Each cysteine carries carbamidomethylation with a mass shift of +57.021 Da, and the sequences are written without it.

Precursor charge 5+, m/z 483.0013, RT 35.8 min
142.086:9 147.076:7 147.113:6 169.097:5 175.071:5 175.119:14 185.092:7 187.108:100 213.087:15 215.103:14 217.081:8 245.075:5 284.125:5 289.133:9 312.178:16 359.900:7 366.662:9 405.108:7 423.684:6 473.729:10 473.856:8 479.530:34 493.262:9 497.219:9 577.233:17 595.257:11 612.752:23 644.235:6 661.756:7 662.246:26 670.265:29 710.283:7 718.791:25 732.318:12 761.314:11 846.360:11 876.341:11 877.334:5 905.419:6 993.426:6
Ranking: {"DVDECKEVPDACFNHN[Ammonia-loss]GEHR": "70%"}
What each peak is:
* 175.119 = y_1
* 312.178 = y_2
* 595.257 = y_5
* 732.318 = y_6
* 366.662 = y_6++
* 846.360 = y_7
* 423.684 = y_7++
* 993.426 = y_8
* 497.219 = y_8++
* 577.233 = y_9++
* 612.752 = y_10++
* 670.265 = y_11++
* 718.791 = y_12++
* 479.530 = y_12+++
* 215.103 = b_2
* 876.341 = b_7
* 661.756 = y_11-NH3++
* 710.283 = y_12-NH3++
* 187.108 = a_2
* 185.092 = int PD-CO
* 213.087 = int PD
* 217.081 = int DE-CO
* 245.075 = int DE
* 284.125 = int PDA
* 289.133 = int CK
* 405.108 = int DEC

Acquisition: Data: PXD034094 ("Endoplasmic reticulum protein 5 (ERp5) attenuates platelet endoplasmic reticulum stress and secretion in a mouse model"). Source species: Mus musculus. Sample conditions: genotype: wild type; material: platelet releasate; treatment: thrombin 0.5 U/ml; time: 5 min; sex: male. Protein cleavage by trypsin. Instrument: Q Exactive HF, HCD.